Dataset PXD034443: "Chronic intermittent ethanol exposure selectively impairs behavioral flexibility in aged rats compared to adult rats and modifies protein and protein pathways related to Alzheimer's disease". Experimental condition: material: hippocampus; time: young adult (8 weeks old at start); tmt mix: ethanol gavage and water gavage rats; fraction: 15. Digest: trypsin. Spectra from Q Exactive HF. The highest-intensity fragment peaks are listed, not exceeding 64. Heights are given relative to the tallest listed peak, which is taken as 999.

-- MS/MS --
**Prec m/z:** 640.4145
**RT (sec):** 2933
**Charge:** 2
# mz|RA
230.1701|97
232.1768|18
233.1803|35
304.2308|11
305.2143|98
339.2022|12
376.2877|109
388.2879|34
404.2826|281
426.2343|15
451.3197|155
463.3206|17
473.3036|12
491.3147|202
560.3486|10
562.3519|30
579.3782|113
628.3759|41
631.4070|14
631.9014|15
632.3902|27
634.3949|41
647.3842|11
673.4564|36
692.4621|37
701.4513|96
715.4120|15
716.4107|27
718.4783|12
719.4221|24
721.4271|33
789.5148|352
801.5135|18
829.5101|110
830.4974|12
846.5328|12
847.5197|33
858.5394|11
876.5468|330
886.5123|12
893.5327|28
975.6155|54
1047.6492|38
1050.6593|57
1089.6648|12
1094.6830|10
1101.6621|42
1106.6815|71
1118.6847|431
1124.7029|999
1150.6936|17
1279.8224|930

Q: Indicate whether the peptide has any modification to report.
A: Yes, the peptide bears a TMTpro tag on the N-terminus and a TMTpro tag on K7.

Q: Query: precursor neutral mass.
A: Multiplying (m/z − 1.00728) by 2 gives a neutral mass of 1278.814 Da.

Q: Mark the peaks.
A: 451.3197 y1, 579.3782 y3, 692.4621 y4, 789.5148 y5, 876.5468 y6, 404.2826 b1, 491.3147 b2, 701.4513 b4, 829.5101 b6, 562.3519 y3-NH3, 858.5394 y6-H2O, 473.3036 b2-H2O, 376.2877 a1, 463.3206 a2, 673.4564 a4, 801.5135 a6, 631.4070 parent-H2O++, 631.9014 parent-NH3++, 1279.8224 parent, 339.2022 int(PIGA), 305.2143 tag ion

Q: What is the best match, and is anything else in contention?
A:
  (+304.21)-VSPIGAK(+304.21) (good)
  (+304.21)-VSPLGAK(+304.21) (speculative)
The sequence fits with Ile and with Leu.

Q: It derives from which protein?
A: GH3 domain containing (Ghdc, D3ZX06), residues 173 to 179; the same sequence is also encoded elsewhere (other genes: 1).